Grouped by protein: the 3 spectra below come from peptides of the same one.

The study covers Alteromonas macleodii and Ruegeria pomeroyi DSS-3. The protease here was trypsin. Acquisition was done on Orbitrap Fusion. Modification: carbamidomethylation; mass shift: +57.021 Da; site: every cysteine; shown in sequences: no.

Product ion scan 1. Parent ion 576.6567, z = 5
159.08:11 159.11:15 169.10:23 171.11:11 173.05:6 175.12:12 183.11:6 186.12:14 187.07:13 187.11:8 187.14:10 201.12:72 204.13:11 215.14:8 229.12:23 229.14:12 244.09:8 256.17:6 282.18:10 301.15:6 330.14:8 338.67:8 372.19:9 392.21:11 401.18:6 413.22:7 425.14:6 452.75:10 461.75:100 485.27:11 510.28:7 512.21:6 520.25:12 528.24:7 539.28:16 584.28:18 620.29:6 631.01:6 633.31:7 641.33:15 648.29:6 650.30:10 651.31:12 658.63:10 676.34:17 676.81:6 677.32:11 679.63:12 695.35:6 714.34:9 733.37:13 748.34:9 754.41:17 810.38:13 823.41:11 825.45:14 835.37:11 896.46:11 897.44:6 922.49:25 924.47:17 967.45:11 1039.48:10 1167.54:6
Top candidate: GKDALDGGEGDDHM[Oxidation]LGGAGADTFHFSTGK 0.99
Explained peaks:
b(2)-17: 169.10
b(2): 186.12
y(2)-17: 187.11
y(2): 204.13
internal GGE: 244.09
b(3): 301.15
y(6)^2: 338.67
b(4): 372.19
y(4): 392.21
internal GDDH: 425.14
b(5): 485.27
y(9)^2: 520.25
y(5): 539.28
y(11)^2: 584.28
y(6): 676.34
y(14)^2: 676.81
y(20)^3: 679.63
b(8): 714.34
y(7): 823.41
y(9): 1039.48
y(11): 1167.54
Another precursor seems to contribute: DLPALIDEHK [z=2] - b(2) 229.12, y(3) 413.22, y(4) 528.24, y(5) 641.33, y(6) 754.41, y(7) 825.45, y(8) 922.49

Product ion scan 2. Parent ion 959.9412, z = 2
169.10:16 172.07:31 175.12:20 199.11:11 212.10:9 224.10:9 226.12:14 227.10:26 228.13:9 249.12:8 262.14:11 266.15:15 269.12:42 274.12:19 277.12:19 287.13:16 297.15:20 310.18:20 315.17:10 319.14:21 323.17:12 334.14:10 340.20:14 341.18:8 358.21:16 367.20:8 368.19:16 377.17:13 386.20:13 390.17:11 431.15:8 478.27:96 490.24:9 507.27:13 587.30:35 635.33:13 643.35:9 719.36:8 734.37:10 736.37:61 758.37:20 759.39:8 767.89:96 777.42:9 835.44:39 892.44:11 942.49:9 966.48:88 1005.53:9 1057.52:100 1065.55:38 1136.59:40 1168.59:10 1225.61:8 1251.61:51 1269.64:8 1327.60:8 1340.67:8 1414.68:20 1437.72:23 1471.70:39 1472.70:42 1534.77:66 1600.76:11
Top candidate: GNFEGYDAVMVTQNFAR 0.99
Explained peaks:
b(2): 172.07
y(1): 175.12
b(3): 319.14
internal FEG: 334.14
b(4)-17: 431.15
y(4)-17: 490.24
y(4): 507.27
y(5): 635.33
y(6): 736.37
y(7): 835.44
y(8): 966.48
y(9): 1065.55
y(10): 1136.59
y(11): 1251.61
y(12): 1414.68
y(13): 1471.70
y(13)+i: 1472.70
Another precursor seems to contribute: AGVSAPPATYLDLADPAYK [z=2] - b(3) 228.13, y(2) 310.18, b(4) 315.17, b(5) 386.20, y(4) 478.27, y(8) 892.44, y(9) 1005.53, y(10) 1168.59, y(11) 1269.64, y(12) 1340.67, y(13) 1437.72, y(14) 1534.77

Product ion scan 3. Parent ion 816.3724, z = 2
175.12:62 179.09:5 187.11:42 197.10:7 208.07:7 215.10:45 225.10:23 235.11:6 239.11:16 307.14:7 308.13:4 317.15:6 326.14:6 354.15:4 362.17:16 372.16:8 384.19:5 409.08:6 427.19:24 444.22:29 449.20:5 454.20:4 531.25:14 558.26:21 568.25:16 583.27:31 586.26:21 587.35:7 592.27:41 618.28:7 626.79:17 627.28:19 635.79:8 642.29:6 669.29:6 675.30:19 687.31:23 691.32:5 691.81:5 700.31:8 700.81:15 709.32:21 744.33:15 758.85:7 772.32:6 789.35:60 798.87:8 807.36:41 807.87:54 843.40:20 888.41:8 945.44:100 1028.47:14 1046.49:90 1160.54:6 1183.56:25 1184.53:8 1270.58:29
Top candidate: DVFSHTGVNGSSPGDR 0.99
Explained peaks:
y(1): 175.12
a(2): 187.11
internal SH-28: 197.10
b(2): 215.10
internal SH: 225.10
internal FS: 235.11
internal HT: 239.11
internal SHT-18: 308.13
internal SHT: 326.14
internal FSH-18: 354.15
b(3): 362.17
internal FSH: 372.16
y(4)-17: 427.19
y(4): 444.22
b(4): 449.20
y(5): 531.25
a(5): 558.26
b(5)-18: 568.25
y(12)-18^2: 583.27
b(5): 586.26
y(12)^2: 592.27
y(6): 618.28
y(13)-18^2: 626.79
y(13)-17^2: 627.28
y(13)^2: 635.79
b(6)-18: 669.29
y(7): 675.30
b(6): 687.31
y(14)-18^2: 700.31
y(14)-17^2: 700.81
y(14)^2: 709.32
b(7): 744.33
y(15)^2: 758.85
y(8)-17: 772.32
y(8): 789.35
precursor-18^2: 807.36
precursor-17^2: 807.87
b(8): 843.40
y(9): 888.41
y(10): 945.44
y(11)-18: 1028.47
y(11): 1046.49
y(13): 1270.58

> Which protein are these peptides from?
PaxA, putative (SPO0227, Q5LX13, Ruegeria pomeroyi).

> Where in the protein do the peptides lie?
DVFSHTGVNGSSPGDR (48-63), GNFEGYDAVMVTQNFAR (128-144), GKDALDGGEGDDHMLGGAGADTFHFSTGK (360-388).

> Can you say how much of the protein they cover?
62 of 456 residues; coverage 14%.